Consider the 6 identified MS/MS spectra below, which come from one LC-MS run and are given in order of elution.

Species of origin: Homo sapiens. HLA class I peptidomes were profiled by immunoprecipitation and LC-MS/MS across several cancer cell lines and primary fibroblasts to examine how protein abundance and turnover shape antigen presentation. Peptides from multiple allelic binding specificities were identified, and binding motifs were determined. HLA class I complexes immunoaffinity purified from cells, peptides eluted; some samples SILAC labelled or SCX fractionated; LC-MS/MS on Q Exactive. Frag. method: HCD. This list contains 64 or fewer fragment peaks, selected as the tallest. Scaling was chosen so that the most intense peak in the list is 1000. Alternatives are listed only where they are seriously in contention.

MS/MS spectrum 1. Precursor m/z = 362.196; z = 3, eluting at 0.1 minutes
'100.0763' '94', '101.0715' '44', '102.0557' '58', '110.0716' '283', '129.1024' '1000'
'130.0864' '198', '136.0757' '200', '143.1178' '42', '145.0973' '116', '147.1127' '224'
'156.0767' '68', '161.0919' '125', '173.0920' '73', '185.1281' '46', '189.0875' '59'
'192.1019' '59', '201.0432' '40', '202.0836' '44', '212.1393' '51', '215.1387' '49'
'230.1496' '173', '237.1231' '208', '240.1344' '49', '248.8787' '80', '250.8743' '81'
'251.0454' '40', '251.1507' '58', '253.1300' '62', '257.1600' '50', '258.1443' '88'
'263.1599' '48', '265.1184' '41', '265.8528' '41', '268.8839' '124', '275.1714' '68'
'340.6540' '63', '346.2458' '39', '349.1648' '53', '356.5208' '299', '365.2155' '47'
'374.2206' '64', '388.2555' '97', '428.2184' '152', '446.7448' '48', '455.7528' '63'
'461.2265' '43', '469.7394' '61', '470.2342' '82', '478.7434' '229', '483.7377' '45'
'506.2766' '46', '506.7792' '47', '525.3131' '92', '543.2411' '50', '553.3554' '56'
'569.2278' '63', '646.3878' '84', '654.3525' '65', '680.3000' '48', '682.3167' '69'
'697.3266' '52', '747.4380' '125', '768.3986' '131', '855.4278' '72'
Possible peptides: {"KTSNEHLQK": "high, 90%"}
Protein's organism: Homo sapiens
Residues whose order the peaks leave open: none
Matched peaks: y1 (147.11), y2 (275.17), y3 (388.26), y4 (525.31), y4²⁺ (263.16), y5 (654.35), y6 (768.40), y7 (855.43), y7²⁺ (428.22), y8²⁺ (478.74), b2 (230.15), b6 (697.33), b6²⁺ (349.16), b8²⁺ (469.74), y1-H2O (129.10), y1-NH3 (130.09), y2-H2O (257.16), y2-NH3 (258.14), y8-NH3²⁺ (470.23), b2-H2O (212.14), b5-NH3 (543.24), b6-NH3 (680.30), b6-NH3²⁺ (340.65), b8-NH3²⁺ (461.23), precursor-NH3³⁺ (356.52), int TS-CO (161.09), int TS (189.09), int SN (202.08), int HL (251.15), Q immonium (101.07), E immonium (102.06), H immonium (110.07)

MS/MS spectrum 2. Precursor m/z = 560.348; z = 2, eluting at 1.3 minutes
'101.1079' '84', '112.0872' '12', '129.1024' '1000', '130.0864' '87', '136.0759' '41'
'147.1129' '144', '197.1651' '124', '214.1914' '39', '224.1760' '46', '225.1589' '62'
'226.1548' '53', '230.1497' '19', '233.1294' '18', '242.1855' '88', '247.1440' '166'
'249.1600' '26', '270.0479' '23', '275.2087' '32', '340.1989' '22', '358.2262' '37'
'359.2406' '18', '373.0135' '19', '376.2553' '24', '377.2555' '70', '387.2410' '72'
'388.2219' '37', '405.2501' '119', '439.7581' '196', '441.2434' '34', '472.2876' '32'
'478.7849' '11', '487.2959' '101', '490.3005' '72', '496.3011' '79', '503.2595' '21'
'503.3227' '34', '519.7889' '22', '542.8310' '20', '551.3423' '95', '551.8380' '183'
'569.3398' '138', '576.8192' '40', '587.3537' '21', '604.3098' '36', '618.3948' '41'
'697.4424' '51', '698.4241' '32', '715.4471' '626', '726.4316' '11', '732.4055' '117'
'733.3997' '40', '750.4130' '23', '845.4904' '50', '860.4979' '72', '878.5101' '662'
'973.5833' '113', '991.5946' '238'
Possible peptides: {"KIYPKNTKK": "very high, 99%"}
Protein's organism: Homo sapiens
Residues whose order the peaks leave open: none
Matched peaks: y1 (147.11), y2 (275.21), y3 (376.26), y4 (490.30), y5 (618.39), y6 (715.45), y6²⁺ (358.23), y7 (878.51), y7²⁺ (439.76), y8 (991.59), y8²⁺ (496.30), b2 (242.19), b3 (405.25), b7 (845.49), b8 (973.58), b8²⁺ (487.30), y1-H2O (129.10), y1-NH3 (130.09), y4-H2O (472.29), y6-H2O (697.44), y6-NH3 (698.42), y7-H2O (860.50), b2-H2O (224.18), b2-NH3 (225.16), b3-H2O (387.24), b3-NH3 (388.22), b6-H2O (726.43), b8-NH3²⁺ (478.78), a1 (101.11), a2 (214.19), a3 (377.26), precursor-H2O²⁺ (551.34), precursor-NH3²⁺ (551.84), int PK (226.15), int TK (230.15), int PKN (340.20), int PKNT (441.24), int YPKN (503.26), int PKNTK (569.34), Y immonium (136.08)

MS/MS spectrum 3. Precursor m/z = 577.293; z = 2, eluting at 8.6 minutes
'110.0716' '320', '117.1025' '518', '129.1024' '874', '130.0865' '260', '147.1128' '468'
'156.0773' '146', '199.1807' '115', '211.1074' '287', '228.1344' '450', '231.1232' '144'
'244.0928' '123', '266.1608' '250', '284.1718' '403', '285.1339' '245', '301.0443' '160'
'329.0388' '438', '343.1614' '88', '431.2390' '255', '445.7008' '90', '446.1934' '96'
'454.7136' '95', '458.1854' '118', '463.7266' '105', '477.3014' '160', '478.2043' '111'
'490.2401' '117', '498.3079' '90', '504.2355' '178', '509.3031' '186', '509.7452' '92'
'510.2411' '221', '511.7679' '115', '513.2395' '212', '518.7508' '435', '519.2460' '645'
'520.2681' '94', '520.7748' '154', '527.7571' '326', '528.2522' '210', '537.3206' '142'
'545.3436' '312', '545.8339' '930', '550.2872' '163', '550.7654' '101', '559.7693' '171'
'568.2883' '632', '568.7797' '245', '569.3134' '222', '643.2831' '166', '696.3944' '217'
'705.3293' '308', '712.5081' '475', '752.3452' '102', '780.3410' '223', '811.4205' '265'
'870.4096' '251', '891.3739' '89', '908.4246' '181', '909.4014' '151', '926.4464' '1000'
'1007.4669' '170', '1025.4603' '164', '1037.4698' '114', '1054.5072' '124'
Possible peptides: {"VQDDKHFHK": "very high, 99%"}
Protein's organism: Homo sapiens
Residues whose order the peaks leave open: K5-H6
Matched peaks: y1 (147.11), y2 (284.17), y3 (431.24), y5 (696.39), y6 (811.42), y7 (926.45), y7²⁺ (463.73), y8 (1054.51), y8²⁺ (527.76), b2 (228.13), b3 (343.16), b4 (458.19), b7 (870.41), b8 (1007.47), b8²⁺ (504.24), y1-H2O (129.10), y1-NH3 (130.09), y2-H2O (266.16), y4-H2O (550.29), y8-NH3 (1037.47), y8-H2O²⁺ (518.75), y8-NH3²⁺ (519.25), b2-NH3 (211.11), b5-NH3²⁺ (285.13), b6-H2O (705.33), precursor-NH3²⁺ (568.78), int QD (244.09), int DKHF (528.25), H immonium (110.07)

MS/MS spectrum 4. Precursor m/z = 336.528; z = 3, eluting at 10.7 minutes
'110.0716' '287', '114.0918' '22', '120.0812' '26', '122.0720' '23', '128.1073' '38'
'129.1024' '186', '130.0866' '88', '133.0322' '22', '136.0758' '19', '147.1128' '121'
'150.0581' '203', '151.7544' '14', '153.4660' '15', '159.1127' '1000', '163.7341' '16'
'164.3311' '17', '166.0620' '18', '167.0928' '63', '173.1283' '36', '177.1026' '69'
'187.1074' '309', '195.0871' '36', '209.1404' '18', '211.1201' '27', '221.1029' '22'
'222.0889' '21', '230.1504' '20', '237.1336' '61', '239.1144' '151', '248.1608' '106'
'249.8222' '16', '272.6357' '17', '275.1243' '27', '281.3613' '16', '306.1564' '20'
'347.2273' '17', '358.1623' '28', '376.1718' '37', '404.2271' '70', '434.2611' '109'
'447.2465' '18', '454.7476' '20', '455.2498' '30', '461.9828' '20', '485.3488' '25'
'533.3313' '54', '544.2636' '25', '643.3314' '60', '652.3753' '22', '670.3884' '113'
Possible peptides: {"VTHHVSVTK": "very high, 99%"}
Protein's organism: Homo sapiens
Residues whose order the peaks leave open: none
Matched peaks: y1 (147.11), y2 (248.16), y3 (347.23), y4 (434.26), y5 (533.33), y6 (670.39), y7²⁺ (404.23), y8²⁺ (454.75), y1-H2O (129.10), y1-NH3 (130.09), y2-H2O (230.15), y6-H2O (652.38), b6-H2O (643.33), a2 (173.13), int THH-H2O (358.16), int THH (376.17), H immonium (110.07)

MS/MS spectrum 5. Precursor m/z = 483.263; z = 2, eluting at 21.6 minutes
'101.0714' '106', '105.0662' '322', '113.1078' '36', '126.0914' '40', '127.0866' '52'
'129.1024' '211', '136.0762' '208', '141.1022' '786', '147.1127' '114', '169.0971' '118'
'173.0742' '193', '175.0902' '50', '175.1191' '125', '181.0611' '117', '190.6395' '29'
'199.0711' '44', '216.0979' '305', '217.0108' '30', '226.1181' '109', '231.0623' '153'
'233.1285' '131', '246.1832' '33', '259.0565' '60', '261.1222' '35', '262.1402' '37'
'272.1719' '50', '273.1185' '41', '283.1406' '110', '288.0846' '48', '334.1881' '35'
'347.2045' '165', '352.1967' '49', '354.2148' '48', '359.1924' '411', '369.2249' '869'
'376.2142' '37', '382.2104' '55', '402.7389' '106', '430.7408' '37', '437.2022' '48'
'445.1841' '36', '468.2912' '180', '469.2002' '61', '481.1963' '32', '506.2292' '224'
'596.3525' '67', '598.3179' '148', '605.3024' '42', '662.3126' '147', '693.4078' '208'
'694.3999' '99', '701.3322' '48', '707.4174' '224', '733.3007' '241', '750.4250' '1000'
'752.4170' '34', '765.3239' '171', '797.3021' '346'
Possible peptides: {"SQGPQVPPR": "very high, 99%"}
Protein's organism: Homo sapiens
Residues whose order the peaks leave open: S1-Q2
Matched peaks: y1 (175.12), y2 (272.17), y3 (369.22), y4 (468.29), y5 (596.35), y6 (693.41), y6²⁺ (347.20), y7 (750.43), b2 (216.10), b3 (273.12), y3-NH3 (352.20), b2-NH3 (199.07), int QGP (283.14), int GPQV (382.21), Q immonium (101.07)

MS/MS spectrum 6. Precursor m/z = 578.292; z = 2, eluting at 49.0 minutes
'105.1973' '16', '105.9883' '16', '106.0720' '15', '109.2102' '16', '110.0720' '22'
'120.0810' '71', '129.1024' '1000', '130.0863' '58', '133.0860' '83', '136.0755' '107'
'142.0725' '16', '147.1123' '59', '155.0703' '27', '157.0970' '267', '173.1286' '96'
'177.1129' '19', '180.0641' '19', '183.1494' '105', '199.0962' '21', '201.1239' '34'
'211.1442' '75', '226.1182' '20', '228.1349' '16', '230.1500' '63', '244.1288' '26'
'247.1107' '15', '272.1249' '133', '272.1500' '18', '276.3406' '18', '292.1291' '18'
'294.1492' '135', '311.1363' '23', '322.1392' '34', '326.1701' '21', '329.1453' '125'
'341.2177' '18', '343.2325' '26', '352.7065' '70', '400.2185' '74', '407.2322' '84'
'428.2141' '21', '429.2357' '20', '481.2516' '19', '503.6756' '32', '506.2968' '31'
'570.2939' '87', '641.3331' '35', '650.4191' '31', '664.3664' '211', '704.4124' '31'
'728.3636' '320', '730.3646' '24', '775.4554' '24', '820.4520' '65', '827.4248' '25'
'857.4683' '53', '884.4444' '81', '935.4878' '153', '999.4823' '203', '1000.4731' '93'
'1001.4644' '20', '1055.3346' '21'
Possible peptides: {"GVDGVSAYLM[+15.9949]K": "very high, 99%"}
Protein's organism: Homo sapiens
Residues whose order the peaks leave open: G1-V2
Matched peaks: y1 (147.11), y2 (294.15), y3 (407.23), y4 (570.29), y5 (641.33), y6 (728.36), y7 (827.42), y8 (884.44), y9 (999.48), b2 (157.10), b3 (272.12), b4 (329.15), b5 (428.21), y1-NH3 (130.09), y2-CH4SO (230.15), y3-CH4SO (343.23), y4-CH4SO (506.30), y6-CH4SO (664.37), y8-CH4SO (820.45), y9-CH4SO (935.49), b4-H2O (311.14), a2 (129.10), a3 (244.13), a5 (400.22), int SAY (322.14), Y immonium (136.08)